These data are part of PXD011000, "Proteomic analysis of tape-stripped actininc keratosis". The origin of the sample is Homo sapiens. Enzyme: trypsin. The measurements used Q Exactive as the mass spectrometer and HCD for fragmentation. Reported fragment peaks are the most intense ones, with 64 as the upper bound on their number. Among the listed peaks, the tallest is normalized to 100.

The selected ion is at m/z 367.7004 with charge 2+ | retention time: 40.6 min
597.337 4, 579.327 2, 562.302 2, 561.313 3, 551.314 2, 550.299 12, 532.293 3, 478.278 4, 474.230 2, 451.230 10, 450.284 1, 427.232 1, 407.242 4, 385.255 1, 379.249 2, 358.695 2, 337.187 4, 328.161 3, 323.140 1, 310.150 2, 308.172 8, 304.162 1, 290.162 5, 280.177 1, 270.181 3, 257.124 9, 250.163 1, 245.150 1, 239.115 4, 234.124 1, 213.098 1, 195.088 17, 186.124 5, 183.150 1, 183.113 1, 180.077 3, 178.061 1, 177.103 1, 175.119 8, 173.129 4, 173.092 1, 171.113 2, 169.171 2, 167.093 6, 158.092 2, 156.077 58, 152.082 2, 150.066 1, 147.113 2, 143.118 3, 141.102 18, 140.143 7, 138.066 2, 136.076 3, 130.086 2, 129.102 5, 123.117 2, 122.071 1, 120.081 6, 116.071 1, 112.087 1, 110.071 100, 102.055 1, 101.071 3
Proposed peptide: HGLVATH [99%]
Modified residues: none
Formula: C32H51N11O9
Theoretical neutral mass: 733.3871 Da
Intensity explained: 65%
Backbone bonds with an ion: 6 of 6
Species: Homo sapiens
Specificity: one end was not made by the enzyme
Assignments: 110.071 is imm. H | 138.066 is y1-H2O | 143.118 is GL-CO internal | 156.077 is y1 | 167.093 is a2 | 171.113 is GL internal | 173.092 is AT internal | 195.088 is b2 | 239.115 is y2-H2O | 257.124 is y2 | 270.181 is GLV internal | 280.177 is a3 | 290.162 is b6 2+ | 308.172 is b3 | 310.150 is y3-H2O | 328.161 is y3 | 358.695 is precursor-H2O 2+ | 407.242 is b4 | 427.232 is y4 | 450.284 is a5 | 478.278 is b5 | 561.313 is b6-H2O | 579.327 is b6 | 597.337 is y6